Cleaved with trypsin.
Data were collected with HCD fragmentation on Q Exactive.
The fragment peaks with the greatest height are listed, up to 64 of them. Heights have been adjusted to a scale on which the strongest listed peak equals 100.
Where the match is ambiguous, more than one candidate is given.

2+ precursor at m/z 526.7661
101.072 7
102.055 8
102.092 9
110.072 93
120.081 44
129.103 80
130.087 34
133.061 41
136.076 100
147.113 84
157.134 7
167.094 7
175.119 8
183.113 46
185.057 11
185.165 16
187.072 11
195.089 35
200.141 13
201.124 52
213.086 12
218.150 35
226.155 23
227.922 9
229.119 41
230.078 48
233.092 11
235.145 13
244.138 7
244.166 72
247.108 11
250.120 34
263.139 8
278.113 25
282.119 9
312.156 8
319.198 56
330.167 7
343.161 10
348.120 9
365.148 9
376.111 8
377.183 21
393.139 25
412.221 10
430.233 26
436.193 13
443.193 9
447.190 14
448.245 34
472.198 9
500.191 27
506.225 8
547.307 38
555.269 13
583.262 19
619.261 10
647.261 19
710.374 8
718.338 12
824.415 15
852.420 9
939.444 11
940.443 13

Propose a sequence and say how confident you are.
LN(+0.98)NYVETAK - 99%

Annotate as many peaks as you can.
immonium E 102.055 | y_1-H2O 129.103 | y_1-NH3 130.087 | immonium Y 136.076 | y_1 147.113 | y_2-H2O 200.141 | a_2 201.124 | y_2 218.150 | b_2 229.119 | internal VET-H2O 312.156 | y_3 319.198 | internal VET 330.167 | b_3 343.161 | internal NYV 377.183 | internal N(+0.98)NY 393.139 | y_4-H2O 430.233 | y_4 448.245 | b_4 506.225 | y_5 547.307 | y_6 710.374 | y_7 824.415 | y_8 939.444

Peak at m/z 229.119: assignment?
That's b_2 at m/z 229.119, in other words the first 2 residues (LN), charge 1+.